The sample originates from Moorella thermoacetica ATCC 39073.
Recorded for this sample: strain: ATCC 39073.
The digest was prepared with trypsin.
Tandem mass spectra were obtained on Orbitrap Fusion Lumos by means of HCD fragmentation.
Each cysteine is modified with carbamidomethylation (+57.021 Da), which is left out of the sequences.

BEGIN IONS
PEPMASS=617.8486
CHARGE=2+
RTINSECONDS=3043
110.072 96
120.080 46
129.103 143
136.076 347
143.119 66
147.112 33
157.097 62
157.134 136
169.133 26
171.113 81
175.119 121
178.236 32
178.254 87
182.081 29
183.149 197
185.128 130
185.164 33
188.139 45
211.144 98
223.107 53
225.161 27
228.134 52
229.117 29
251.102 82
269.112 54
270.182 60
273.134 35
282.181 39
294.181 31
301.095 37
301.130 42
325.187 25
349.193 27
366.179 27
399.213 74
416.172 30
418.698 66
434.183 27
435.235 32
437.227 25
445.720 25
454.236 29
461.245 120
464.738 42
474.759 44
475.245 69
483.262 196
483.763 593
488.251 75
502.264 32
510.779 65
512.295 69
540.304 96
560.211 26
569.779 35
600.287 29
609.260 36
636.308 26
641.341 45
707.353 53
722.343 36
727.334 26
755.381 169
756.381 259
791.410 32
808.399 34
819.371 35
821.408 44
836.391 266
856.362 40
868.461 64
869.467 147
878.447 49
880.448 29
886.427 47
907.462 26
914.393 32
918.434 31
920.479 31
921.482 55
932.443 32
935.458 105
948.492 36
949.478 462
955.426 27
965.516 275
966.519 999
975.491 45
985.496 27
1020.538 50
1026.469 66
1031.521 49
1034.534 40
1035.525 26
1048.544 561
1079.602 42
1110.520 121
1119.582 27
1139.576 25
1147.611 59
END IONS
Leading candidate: GVIPLNELSHR (0.99)
Precursor mass error: -0.3 ppm
Matched intensity: 16%
Cleavages seen: 8 of 10
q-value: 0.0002
Peptide ends: one end was not made by the enzyme
Order not shown by the fragments: G1-V2, S9-H10
Fragment ions: immonium H at 110.072, a2 at 129.103, b2 at 157.097, y1 at 175.119, b3 at 270.182, y3 at 399.213, y8^2+ at 483.262, y4 at 512.295, y5 at 641.341, y6 at 755.381, y7 at 868.461, y8-NH3 at 948.492, y8 at 965.516